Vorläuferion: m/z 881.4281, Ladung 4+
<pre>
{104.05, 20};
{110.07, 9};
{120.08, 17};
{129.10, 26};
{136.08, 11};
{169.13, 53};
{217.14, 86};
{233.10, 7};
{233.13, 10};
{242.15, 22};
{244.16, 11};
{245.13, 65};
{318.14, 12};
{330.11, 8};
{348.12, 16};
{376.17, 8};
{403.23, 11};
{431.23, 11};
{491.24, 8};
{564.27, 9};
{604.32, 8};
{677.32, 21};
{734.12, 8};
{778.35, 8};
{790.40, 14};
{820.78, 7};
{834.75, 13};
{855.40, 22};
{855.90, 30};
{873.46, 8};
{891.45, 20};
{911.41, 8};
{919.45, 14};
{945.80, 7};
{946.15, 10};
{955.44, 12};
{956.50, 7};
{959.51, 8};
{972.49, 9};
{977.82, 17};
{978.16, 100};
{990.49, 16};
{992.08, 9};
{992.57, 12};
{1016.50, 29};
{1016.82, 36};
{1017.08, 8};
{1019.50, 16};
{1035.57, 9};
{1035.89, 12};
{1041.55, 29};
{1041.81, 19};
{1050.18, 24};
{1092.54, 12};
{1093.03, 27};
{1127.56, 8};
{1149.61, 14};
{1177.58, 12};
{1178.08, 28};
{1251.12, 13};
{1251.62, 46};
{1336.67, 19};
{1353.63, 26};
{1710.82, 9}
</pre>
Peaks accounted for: a_2 = 217.14 | b_2 = 245.13 | y_14^2 isotope = 855.90 | y_20^2 isotope = 1178.08 | y_11 = 1353.63 | y_14^2 = 855.40 | y_11^2 = 677.32 | M immonium = 104.05 | y_25^3 = 977.82 | F immonium = 120.08 | int(MTD) = 348.12 | y_8 = 990.49 | y_6 = 790.40 | y_7 = 919.45 | y_21^2 = 1251.12 | y_20^2 = 1177.58 | int(PYG) = 318.14 | y_18^2 = 1092.54 | Y immonium = 136.08 | int(PYGI) = 431.23 | H immonium = 110.07 | y_9^2 = 564.27 | y_9 = 1127.56 | y_4 = 491.24 | b_3 = 376.17 | y_5 = 604.32 | int(MTD-H2O) = 330.11
Likeliest peptide: LMMTDPYGIFGIFKAQPMQPEHAEWLAAC[+71.0371]R, probability 35%; alternatively none of these, probability 65%

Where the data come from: Species: Akkermansia muciniphila ATCC BAA-835. Experimental condition: strain: MucT (ATCC BAA-835); material: cells; medium: basal medium; treatment: vehicle control; time: 12 h. The peptides result from digestion with trypsin. The instrument in this experiment was Orbitrap Exploris 480; ions were fragmented by HCD.